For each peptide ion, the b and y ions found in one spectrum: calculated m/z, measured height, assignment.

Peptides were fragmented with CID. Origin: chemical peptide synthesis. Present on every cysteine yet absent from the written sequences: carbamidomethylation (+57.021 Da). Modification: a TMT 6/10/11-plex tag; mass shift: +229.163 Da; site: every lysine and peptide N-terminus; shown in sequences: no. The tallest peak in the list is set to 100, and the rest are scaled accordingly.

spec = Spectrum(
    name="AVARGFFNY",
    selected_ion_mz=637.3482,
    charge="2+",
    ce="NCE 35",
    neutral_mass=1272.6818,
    peakList=[(296.1241,8,"y2"),(301.2073,21,"b1"),(314.2106,14,"b4++"),(342.7213,7,"b5++"),(400.2757,19,"b2"),(402.1954,10,"y6++"),(416.2556,9,"b6++"),(443.1925,5,"y3"),(471.3128,17,"b3"),(489.7898,26,"b7++"),(546.8112,100,"b8++"),(627.4139,13,"b4"),(684.4354,1,"b5"),(803.3835,7,"y6"),(831.5038,8,"b6"),(874.4206,22,"y7"),(973.4890,39,"y8"),(978.5723,15,"b7"),(1092.6152,5,"b8")]
)

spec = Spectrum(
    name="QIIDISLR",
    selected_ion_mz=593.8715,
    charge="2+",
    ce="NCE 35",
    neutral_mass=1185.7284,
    peakList=[(175.1190,15,"y1"),(244.6632,1,"y4++"),(288.2030,6,"y2"),(302.1767,3,"y5++"),(358.2288,15,"b1"),(358.7187,10,"y6++"),(375.2350,3,"y3"),(471.3128,20,"b2"),(488.3191,100,"y4"),(584.3969,93,"b3"),(603.3461,5,"y5"),(699.4238,91,"b4"),(716.4301,9,"y6"),(812.5079,18,"b5"),(829.5142,16,"y7"),(899.5400,29,"b6"),(1012.6240,33,"b7")]
)

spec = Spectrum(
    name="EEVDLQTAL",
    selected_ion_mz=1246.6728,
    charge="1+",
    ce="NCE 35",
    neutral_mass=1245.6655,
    peakList=[(359.2128,3,"b1"),(488.2554,15,"b2"),(545.3293,2,"y5"),(587.3238,14,"b3"),(702.3508,100,"b4"),(815.4348,46,"b5"),(888.4673,1,"y8"),(943.4934,83,"b6"),(1044.5410,47,"b7"),(1115.5781,97,"b8")]
)

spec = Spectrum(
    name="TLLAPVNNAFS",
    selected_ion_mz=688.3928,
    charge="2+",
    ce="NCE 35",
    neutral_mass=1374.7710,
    peakList=[(253.1183,5,"y2"),(444.3019,3,"b2"),(552.2413,5,"y5"),(557.3860,26,"b3"),(628.4232,100,"b4"),(651.3097,5,"y6"),(748.3624,72,"y7"),(819.3995,21,"y8"),(824.5443,15,"b6"),(932.4836,3,"y9"),(938.5872,5,"b7"),(1052.6301,5,"b8"),(1123.6672,21,"b9")]
)

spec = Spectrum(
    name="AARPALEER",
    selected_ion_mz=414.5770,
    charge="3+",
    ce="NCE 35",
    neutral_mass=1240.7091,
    peakList=[(175.1190,20,"y1"),(264.6764,35,"b3++"),(273.6477,1,"y4++"),(301.2073,3,"b1"),(304.1616,73,"y2"),(348.7213,4,"b5++"),(357.6927,8,"y6++"),(372.2444,9,"b2"),(433.2041,8,"y3"),(469.7847,100,"b7++"),(528.3455,3,"b3"),(534.3060,45,"b8++"),(546.2882,12,"y4"),(617.3253,4,"y5"),(714.3781,19,"y6")]
)

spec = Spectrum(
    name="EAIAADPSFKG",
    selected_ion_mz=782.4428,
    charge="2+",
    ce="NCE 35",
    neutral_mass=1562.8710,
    peakList=[(359.2128,6,"b1"),(430.2499,10,"b2"),(433.2972,3,"y2"),(543.3340,13,"b3"),(580.3656,3,"y3"),(603.3400,1,"y10++"),(614.3711,10,"b4"),(667.3976,3,"y4"),(685.4082,8,"b5"),(744.9268,18,"b10++"),(764.4504,100,"y5"),(800.4351,68,"b6"),(879.4774,7,"y6"),(950.5145,6,"y7"),(984.5200,1,"b8"),(1021.5516,11,"y8"),(1134.6356,3,"y9"),(1205.6727,4,"y10")]
)

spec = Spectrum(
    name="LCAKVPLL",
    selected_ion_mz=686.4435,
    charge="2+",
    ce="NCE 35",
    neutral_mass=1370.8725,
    peakList=[(342.2387,5,"y3"),(343.2543,9,"b1"),(441.3072,1,"y4"),(466.2936,52,"b4++"),(503.2849,7,"b2"),(515.8278,100,"b5++"),(564.3542,16,"b6++"),(574.3220,4,"b3"),(620.8962,88,"b7++"),(798.5651,5,"y5"),(869.6022,6,"y6"),(931.5800,9,"b4"),(1029.6328,16,"y7"),(1030.6483,27,"b5")]
)

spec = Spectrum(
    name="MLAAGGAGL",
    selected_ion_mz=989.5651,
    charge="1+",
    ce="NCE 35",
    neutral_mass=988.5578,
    peakList=[(361.2107,17,"b1"),(474.2948,36,"b2"),(545.3318,58,"b3"),(616.3690,53,"b4"),(629.3617,4,"y8"),(673.3904,33,"b5"),(730.4119,57,"b6"),(801.4490,100,"b7"),(858.4705,49,"b8")]
)

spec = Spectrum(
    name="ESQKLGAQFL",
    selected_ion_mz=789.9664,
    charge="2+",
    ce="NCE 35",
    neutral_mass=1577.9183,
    peakList=[(359.2128,6,"b1"),(446.2448,2,"b2"),(522.8263,16,"b5++"),(551.3370,12,"b6++"),(574.3034,4,"b3"),(586.8556,26,"b7++"),(610.8636,2,"y9++"),(650.8849,100,"b8++"),(724.4191,75,"b9++"),(931.5613,6,"b4"),(1005.6295,4,"y7"),(1044.6454,5,"b5"),(1101.6669,2,"b6"),(1133.6880,2,"y8"),(1172.7040,6,"b7"),(1220.7201,7,"y9"),(1300.7626,1,"b8")]
)

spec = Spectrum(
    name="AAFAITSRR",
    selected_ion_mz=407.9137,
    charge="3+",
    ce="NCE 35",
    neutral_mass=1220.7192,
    peakList=[(175.1190,32,"y1"),(209.6297,3,"y3++"),(260.1535,15,"y4++"),(301.2073,3,"b1"),(316.6956,15,"y5++"),(331.2201,4,"y2"),(352.2141,7,"y6++"),(372.2444,16,"b2"),(418.2521,14,"y3"),(425.7483,3,"y7++"),(461.2669,6,"y8++"),(519.3129,75,"b3"),(524.3110,39,"b8++"),(590.3500,100,"b4"),(632.3839,4,"y5"),(703.4340,17,"b5"),(804.4817,3,"b6"),(891.5137,2,"b7")]
)

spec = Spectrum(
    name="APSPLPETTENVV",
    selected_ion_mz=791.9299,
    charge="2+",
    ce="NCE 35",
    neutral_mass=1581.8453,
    peakList=[(485.2921,17,"b3"),(662.3356,8,"y6"),(695.4290,100,"b5"),(888.4309,50,"y8"),(921.5243,17,"b7"),(1022.5720,8,"b8"),(1098.5677,8,"y10"),(1252.6622,8,"b10"),(1282.6525,17,"y12")]
)

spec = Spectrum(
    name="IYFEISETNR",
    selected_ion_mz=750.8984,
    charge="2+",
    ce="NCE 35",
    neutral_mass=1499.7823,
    peakList=[(289.1619,2,"y2"),(343.2543,42,"b1"),(390.2096,27,"y3"),(506.3176,36,"b2"),(519.2521,4,"y4"),(606.2842,17,"y5"),(653.3860,25,"b3"),(719.3682,62,"y6"),(782.4286,81,"b4"),(848.4108,23,"y7"),(895.5127,43,"b5"),(982.5447,19,"b6"),(995.4792,47,"y8"),(1111.5873,28,"b7"),(1158.5426,100,"y9"),(1212.6350,9,"b8"),(1326.6779,14,"b9")]
)